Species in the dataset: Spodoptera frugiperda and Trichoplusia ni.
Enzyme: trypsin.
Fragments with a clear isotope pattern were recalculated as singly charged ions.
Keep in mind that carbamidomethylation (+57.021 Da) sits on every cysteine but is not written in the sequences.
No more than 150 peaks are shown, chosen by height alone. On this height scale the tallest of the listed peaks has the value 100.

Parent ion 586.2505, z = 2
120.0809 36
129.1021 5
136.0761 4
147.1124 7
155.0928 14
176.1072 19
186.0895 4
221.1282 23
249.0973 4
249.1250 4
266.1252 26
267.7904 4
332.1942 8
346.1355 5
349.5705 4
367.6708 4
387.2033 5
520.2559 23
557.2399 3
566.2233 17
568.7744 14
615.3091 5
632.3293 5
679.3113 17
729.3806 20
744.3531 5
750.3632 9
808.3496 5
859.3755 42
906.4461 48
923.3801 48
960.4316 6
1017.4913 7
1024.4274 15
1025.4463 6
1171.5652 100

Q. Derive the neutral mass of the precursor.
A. 1170.486 Da. Working: subtract the proton mass 1.00728 from the m/z, then multiply by 2.

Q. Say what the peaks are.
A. 566.2233 is y4; 679.3113 is y5 +I; 808.3496 is y6 +E; 923.3801 is y7 +D; 1024.4274 is y8 +T; 249.1250 is b2 +FT; 615.3091 is y5-CH4SO; 744.3531 is y6-CH4SO; 859.3755 is y7-CH4SO; 960.4316 is y8-CH4SO; 346.1355 is b3-H2O; 221.1282 is a2; 120.0809 is imm(F)

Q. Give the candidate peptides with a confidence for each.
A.
  FTDEIDM[Oxidation]ER | very high